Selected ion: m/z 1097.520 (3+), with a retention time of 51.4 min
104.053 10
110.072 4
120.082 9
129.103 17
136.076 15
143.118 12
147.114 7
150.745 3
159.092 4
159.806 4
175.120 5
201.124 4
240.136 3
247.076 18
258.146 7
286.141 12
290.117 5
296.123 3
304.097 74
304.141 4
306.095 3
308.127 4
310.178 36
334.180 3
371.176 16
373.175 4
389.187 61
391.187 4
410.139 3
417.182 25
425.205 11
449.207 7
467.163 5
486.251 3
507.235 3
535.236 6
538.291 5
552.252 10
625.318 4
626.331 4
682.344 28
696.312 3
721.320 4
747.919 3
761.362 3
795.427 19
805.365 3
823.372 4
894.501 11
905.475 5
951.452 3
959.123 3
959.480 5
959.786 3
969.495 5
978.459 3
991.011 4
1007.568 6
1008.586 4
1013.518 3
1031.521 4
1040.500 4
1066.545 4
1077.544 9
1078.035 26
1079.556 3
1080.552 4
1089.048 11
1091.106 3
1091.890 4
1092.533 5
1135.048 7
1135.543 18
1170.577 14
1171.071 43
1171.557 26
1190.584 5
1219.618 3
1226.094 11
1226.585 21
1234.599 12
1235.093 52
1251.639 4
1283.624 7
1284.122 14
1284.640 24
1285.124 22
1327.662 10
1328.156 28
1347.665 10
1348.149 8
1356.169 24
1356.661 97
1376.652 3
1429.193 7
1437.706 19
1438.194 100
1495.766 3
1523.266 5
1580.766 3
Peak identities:
mz,ion
147.114,y1 +K
310.178,y2 +Y
425.205,y3 +D
538.291,y4 +L
625.318,y5 +S
682.344,y6 +G
795.427,y7 +I
894.501,y8 +V
969.495,y16^2
1077.544,y18^2 +SE
1135.048,y19^2 +D
1170.577,y20^2 +A
1234.599,y21^2 +Q
1284.122,y22^2 +V
1327.662,y23^2 +S
1356.169,y24^2 +G
1437.706,y25^2 +Y
247.076,b2 +MD
304.097,b3 +G
417.182,b4 +I
823.372,b8
129.103,y1-18
1226.094,y21-17^2
1347.665,y24-17^2
1429.193,y25-17^2
805.365,b8-18
389.187,a4
240.136,int IGS-18
258.146,int IGS
286.141,int DGI
290.117,int YGS-18
308.127,int YGS
334.180,int GIY
373.175,int GSLD
449.207,int DGIY
104.053,Imm-M
136.076,Imm-Y
159.092,Imm-W
1135.543,y19^2 iso1
1226.585,y21-17^2 iso1
1328.156,y23^2 iso1
Top hit: MDGIYGSVQADSEEWERSGWLVIGSLDYK [high, 99%]
Calculated mass: 3289.5238 Da
Explained intensity: 49%
Bond coverage: 19 of 28
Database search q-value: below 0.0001
Organism: Nitratidesulfovibrio vulgaris
Residues whose order the peaks leave open: M1-D2, S12-E13, E14-L21

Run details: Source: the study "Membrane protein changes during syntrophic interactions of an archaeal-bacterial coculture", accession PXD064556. The study covers Nitratidesulfovibrio vulgaris str. Hildenborough and Methanococcus maripaludis S2. Protein cleavage by trypsin. Which instrument and fragmentation? Orbitrap Exploris 480 and HCD.